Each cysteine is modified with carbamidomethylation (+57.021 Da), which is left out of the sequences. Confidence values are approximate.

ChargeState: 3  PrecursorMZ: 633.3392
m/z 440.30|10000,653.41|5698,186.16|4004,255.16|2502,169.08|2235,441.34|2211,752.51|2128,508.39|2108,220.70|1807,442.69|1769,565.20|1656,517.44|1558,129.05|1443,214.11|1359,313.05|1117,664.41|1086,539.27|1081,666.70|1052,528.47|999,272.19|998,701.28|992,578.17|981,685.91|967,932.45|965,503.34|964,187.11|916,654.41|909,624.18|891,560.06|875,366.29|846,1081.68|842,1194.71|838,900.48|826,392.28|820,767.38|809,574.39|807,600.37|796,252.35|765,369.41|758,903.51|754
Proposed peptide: GQFPHHLDTLVNVPAPR
P(correct): 99%
Modifications: none
Theoretical neutral mass: 1896.9959 Da
Error: -0.0 ppm
Matched intensity: 64%
Backbone bonds with an ion: 10 of 16
Taxon: Mycolicibacterium smegmatis
Observed mass: 1896.996 Da
Order taken from the database: G1-Q2, F3-H5, N12-V13, P14-A15, P16-R17
Interpreted peaks: {"y(2)": 272.19, "y(4)": 440.30, "y(4)(2+)": 220.70, "y(6)": 653.41, "y(7)": 752.51, "y(10)": 1081.68, "y(11)": 1194.71, "y(12)(2+)": 666.70, "b(2)": 186.16, "b(8)": 932.45, "b(9)(2+)": 517.44, "y(2)-NH3": 255.16, "b(2)-NH3": 169.08, "b(9)-H2O(2+)": 508.39, "y(5) or a(5)": 539.27, "y(4) iso1": 441.34, "y(6) iso1": 654.41}

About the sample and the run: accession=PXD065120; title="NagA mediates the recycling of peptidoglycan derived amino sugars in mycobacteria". Sampled organism(s): Mycolicibacterium smegmatis. Recorded for this sample: material: whole cells; medium: Middlebrook 7H9; time: mid-exponential phase (OD600 0.8); genotype: wild type. Proteolytic enzyme: trypsin. Instrument: Orbitrap Fusion. The fragment scans are low resolution (about ±0.5 m/z).